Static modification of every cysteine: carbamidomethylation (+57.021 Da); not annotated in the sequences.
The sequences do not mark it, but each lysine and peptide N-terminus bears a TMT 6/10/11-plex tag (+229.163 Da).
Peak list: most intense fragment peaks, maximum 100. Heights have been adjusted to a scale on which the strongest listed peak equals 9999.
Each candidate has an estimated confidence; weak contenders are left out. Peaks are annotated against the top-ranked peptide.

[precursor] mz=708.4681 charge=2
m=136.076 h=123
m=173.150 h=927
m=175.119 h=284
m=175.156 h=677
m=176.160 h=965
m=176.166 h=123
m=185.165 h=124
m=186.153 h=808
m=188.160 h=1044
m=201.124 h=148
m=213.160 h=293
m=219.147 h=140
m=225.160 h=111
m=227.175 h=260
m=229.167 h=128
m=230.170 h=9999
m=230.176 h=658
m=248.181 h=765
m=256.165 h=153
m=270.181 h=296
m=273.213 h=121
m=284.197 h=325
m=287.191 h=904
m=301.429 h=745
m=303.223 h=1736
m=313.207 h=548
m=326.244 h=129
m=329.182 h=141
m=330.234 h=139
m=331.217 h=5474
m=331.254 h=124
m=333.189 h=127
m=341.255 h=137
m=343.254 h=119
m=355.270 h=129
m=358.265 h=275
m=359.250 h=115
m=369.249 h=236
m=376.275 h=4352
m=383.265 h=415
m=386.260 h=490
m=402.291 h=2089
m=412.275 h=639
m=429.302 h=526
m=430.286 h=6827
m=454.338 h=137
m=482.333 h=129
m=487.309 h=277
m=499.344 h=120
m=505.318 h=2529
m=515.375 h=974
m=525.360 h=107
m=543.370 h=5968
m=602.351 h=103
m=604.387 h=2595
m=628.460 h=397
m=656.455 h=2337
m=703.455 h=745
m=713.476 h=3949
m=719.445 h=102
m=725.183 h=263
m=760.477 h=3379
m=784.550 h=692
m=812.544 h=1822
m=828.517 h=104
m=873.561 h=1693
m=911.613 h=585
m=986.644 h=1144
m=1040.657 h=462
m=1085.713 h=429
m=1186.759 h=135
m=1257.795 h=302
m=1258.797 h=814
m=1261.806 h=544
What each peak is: 185.165: int. VL-CO; 213.160: int. VL; 227.175: int. LL; 230.170: cleaved tag; 256.165: int. GVV; 270.181: int. LGV; 284.197: int. LLG; 303.223: a1; 326.244: int. VLL; 331.217: b1; 358.265: y1-H2O; 359.250: y1-NH3; 369.249: int. LGVV; 376.275: y1; 383.265: int. VLLG; 402.291: a2; 412.275: b2-H2O; 430.286: b2; 487.309: y2-H2O; 505.318: y2; 515.375: a3; 525.360: b3-H2O; 543.370: b3; 604.387: y3; 628.460: a4; 656.455: b4; 703.455: y4; 713.476: b5; 760.477: y5; 784.550: a6; 812.544: b6; 873.561: y6; 911.613: b7; 986.644: y7; 1040.657: b8; 1085.713: y8
Leading candidate: TVLLGVVEK
Probability correct: 99%
Modifications: only the fixed ones
Calculated mass: 1414.9165 Da
Mass error: +3.6 ppm
Cleavages seen: 8 of 8
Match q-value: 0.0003
Neutral mass: 1414.922 Da
Residues the ladder does not order: none

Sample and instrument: Sampled organism(s): Mus musculus. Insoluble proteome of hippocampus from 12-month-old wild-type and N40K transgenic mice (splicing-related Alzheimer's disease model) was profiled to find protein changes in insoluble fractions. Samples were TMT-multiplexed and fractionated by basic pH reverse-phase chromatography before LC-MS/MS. The sample: run type: fraction series; material: hippocampus; time: 12 months of age; extract: RIPA-insoluble fraction (8 M urea, 2% SDS); tmt mix: wild type and N40K transgenic; fraction: 32. enzyme=trypsin. Recorded with HCD fragmentation (instrument: Q Exactive HF).